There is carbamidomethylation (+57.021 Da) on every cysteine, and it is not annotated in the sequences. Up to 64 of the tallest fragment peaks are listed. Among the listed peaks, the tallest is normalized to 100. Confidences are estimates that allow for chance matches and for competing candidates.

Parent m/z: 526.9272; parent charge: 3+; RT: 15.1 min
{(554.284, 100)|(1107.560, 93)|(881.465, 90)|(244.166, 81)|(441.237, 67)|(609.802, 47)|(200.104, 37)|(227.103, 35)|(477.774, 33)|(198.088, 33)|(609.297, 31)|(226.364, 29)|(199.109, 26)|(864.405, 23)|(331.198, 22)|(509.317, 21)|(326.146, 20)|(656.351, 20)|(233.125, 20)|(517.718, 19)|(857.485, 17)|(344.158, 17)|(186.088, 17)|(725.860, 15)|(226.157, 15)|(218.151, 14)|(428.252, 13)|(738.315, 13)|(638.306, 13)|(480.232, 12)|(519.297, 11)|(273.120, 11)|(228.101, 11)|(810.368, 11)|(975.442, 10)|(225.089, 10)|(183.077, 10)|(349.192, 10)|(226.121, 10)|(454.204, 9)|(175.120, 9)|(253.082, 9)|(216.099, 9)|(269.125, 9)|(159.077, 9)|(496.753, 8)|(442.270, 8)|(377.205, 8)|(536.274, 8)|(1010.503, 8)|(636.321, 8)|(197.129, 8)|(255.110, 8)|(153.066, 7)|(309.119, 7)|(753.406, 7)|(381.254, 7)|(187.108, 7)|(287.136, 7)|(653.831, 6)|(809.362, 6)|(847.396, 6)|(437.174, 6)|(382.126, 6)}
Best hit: GAGSAQPEPQHFQPK
Certainty: 0.99
Mods: none; Precursor error: +0.7 ppm; Matched intensity: 65%; Bonds covered: 10 of 14; From protein: Kinesin-like protein KIF1C (KIF1C, O43896); Position in protein: 1042-1056; Measured neutral mass: 1577.760 Da
Peak labels: SA internal = 159.077; b3 = 186.088; AGS-H2O internal = 198.088; PE-CO internal = 199.109; AQ internal = 200.104; AGS internal = 216.099; QP internal = 226.121; y2-H2O = 226.157; PE internal = 227.103; y2 = 244.166; b4-H2O = 255.110; SAQ-H2O internal = 269.125; b4 = 273.120; SAQ internal = 287.136; b5-H2O = 326.146; b5 = 344.158; y7(2+) = 441.237; b6-H2O = 454.204; y8-H2O(2+) = 496.753; y4 = 519.297; y9(2+) = 554.284; y10-NH3(2+) = 609.802; PQHFQ internal = 638.306; y11(2+) = 653.831; y5 = 656.351; y13(2+) = 725.860; y7 = 881.465; y8 = 1010.503; y9 = 1107.560

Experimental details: Sampled organism(s): Homo sapiens. Proteolytic enzyme: trypsin. Precursors were fragmented using HCD; instrument: Orbitrap Exploris 480.